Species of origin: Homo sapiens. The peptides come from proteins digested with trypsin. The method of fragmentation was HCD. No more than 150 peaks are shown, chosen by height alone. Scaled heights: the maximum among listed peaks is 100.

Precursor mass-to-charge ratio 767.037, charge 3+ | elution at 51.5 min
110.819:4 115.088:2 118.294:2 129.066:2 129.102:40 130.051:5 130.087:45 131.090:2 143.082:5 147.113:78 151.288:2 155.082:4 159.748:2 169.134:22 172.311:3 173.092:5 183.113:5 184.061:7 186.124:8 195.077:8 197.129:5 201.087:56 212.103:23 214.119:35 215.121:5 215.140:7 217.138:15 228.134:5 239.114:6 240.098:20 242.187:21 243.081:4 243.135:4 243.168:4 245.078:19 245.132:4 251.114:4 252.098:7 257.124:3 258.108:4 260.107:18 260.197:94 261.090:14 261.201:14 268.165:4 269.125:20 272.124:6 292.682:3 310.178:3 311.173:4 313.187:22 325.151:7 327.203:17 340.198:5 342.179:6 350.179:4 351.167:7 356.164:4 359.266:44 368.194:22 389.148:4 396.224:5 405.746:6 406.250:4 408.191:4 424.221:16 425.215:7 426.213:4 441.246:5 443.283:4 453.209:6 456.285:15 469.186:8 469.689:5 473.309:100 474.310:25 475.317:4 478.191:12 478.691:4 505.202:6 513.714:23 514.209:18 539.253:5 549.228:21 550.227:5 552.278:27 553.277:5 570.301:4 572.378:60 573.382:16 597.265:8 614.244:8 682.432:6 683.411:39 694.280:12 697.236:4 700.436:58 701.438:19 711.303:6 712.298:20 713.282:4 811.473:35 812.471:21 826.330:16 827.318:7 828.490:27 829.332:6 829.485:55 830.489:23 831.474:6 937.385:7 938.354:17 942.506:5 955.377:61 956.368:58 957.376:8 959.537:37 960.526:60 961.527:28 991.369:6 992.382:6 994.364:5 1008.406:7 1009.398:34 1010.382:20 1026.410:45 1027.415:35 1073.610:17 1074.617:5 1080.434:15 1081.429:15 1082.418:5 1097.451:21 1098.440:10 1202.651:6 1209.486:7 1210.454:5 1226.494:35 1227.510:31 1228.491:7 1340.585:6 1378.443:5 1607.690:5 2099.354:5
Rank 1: NPGVGNGDDEAAELMQ(+0.98)QVNVLK (0.95)
Mods: deamidation on Q16; Molecular formula: C95H155N27O37S; From protein: Microtubule-associated protein RP/EB family member 1 (MAPRE1, Q15691); Location: 183-204; Residues the ladder does not order: N1-P2, G7-D8
Ions assigned:
  115.088 int(AA-28)
  129.102 y1-18
  130.087 y1-17
  131.090 y1-17 M+1
  143.082 int(AA)
  147.113 y1
  155.082 int(PG)
  173.092 int(EA-28)
  186.124 int(VN-28)
  195.077 b2-17
  201.087 int(EA)
  212.103 b2
  214.119 int(VN)
  215.121 int(VN) M+1
  215.140 int(EL-28)
  217.138 int(LM-28)
  228.134 int(QV)
  242.187 y2-18
  243.135 int(EL)
  243.168 y2-17
  245.078 int(DE)
  245.132 int(LM)
  251.114 b3-18
  252.098 b3-17
  258.108 int(Q(+0.98)Q)
  260.197 y2
  261.090 int(MQ(+0.98))
  261.201 y2 M+1
  269.125 b3
  272.124 int(EAA)
  311.173 int(PGVG)
  313.187 int(VNV)
  327.203 int(NVL)
  340.198 a4
  342.179 int(QVN)
  350.179 b4-18
  351.167 b4-17
  359.266 y3
  368.194 b4
  389.148 int(MQ(+0.98)Q)
  408.191 b5-17
  425.215 b5
  441.246 int(QVNV)
  456.285 y4-17
  473.309 y4
  474.310 y4 M+1
  475.317 y4 M+2
  539.253 b6
  572.378 y5
  573.382 y5 M+1
  683.411 y6-17
  694.280 b8-17
  700.436 y6
  701.438 y6 M+1
  711.303 b8
  826.330 b9
  829.485 y7
  830.489 y7 M+1
  938.354 b10-17
  955.377 b10
  960.526 y8
  961.527 y8 M+1
  1008.406 b11-18
  1026.410 b11
  1027.415 b11 M+1
  1073.610 y9
  1074.617 y9 M+1
  1080.434 b12-17
  1081.429 b12-17 M+1
  1097.451 b12
  1202.651 y10
  1226.494 b13